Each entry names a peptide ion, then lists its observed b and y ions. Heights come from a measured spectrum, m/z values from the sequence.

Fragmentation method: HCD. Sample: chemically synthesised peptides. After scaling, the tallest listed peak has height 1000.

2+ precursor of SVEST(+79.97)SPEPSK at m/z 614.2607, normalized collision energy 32
(147.113, 130) = y1+
(187.108, 1000) = b2+
(234.145, 60) = y2+
(316.150, 230) = b3+
(331.198, 920) = y3+
(403.182, 50) = b4+
(460.240, 60) = y4+
(557.293, 740) = y5+
(644.325, 320) = y6+
(912.371, 130) = y8+
(1041.414, 330) = y9+

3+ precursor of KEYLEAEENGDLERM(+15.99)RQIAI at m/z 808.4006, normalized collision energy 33
(132.102, 86) = y1+
(203.139, 114) = y2+
(258.145, 543) = b2+
(421.208, 514) = b3+
(452.263, 114) = y7++
(516.785, 114) = y8++
(534.292, 200) = b4+
(573.327, 685) = y9++
(600.383, 114) = y5+
(659.351, 57) = y11++
(663.335, 200) = b5+
(716.372, 200) = y12++
(734.372, 114) = b6+
(780.894, 257) = y13++
(845.415, 286) = y14++
(863.415, 57) = b7+
(880.933, 886) = y15++
(945.455, 1000) = y16++
(992.457, 57) = b8+
(1001.997, 543) = y17++
(1083.528, 943) = y18++
(1145.646, 57) = y9+
(1148.050, 600) = y19++
(1278.548, 57) = b11+

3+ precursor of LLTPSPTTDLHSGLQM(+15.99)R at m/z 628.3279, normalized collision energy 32
(175.119, 80) = y1+
(227.175, 820) = b2+
(322.154, 30) = y2+
(328.223, 240) = b3+
(422.708, 110) = y7++
(450.213, 50) = y3+
(479.250, 150) = y8++
(536.764, 30) = y9++
(563.297, 40) = y4+
(587.288, 110) = y10++
(620.318, 160) = y5+
(632.333, 10) = b12++
(637.812, 100) = y11++
(686.338, 1000) = y12++
(707.350, 340) = y6+
(729.854, 410) = y13++
(778.380, 660) = y14++
(781.415, 40) = b15++
(828.904, 240) = y15++
(844.409, 200) = y7+
(957.493, 90) = y8+
(1072.520, 50) = y9+
(1173.568, 40) = y10+
(1274.616, 30) = y11+
(1371.669, 40) = y12+
(1458.701, 20) = y13+

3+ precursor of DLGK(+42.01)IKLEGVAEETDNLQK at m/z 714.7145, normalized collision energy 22
(147.113, 190) = y1+
(229.118, 460) = b2+
(275.171, 90) = y2+
(286.140, 20) = b3+
(388.255, 20) = y3+
(456.245, 180) = b4+
(488.733, 100) = y8++
(498.790, 90) = b9++
(502.298, 30) = y4+
(524.251, 240) = y9++
(548.324, 320) = b10++
(569.329, 100) = b5+
(583.843, 320) = b11++
(602.296, 40) = y11++
(617.325, 160) = y5+
(648.364, 200) = b12++
(666.818, 20) = y12++
(712.885, 190) = b13++
(718.373, 360) = y6+
(787.407, 60) = y14++
(843.949, 170) = y15++
(847.416, 420) = y7+
(934.486, 90) = b17++
(939.551, 90) = b8+
(957.513, 1000) = y17++
(976.458, 390) = y8+
(996.572, 170) = b9+
(998.515, 100) = b18++
(1047.495, 330) = y9+
(1095.641, 240) = b10+
(1166.678, 100) = b11+

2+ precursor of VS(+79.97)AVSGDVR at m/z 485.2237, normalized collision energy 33
(175.119, 110) = y1+
(267.074, 50) = b2+
(267.138, 10) = y5++
(274.187, 1000) = y2+
(316.672, 20) = y6++
(338.111, 20) = b3+
(446.236, 140) = y4+
(533.268, 750) = y5+
(632.336, 250) = y6+
(703.373, 150) = y7+
(870.372, 50) = y8+

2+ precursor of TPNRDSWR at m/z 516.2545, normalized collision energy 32
(175.119, 770) = y1+
(199.108, 70) = b2+
(360.183, 50) = y5++
(361.198, 70) = y2+
(417.204, 110) = y6++
(429.199, 10) = b7++
(448.230, 1000) = y3+
(465.731, 320) = y7++
(469.252, 50) = b4+
(563.257, 220) = y4+
(584.279, 590) = b5+
(671.311, 90) = b6+
(857.390, 220) = b7+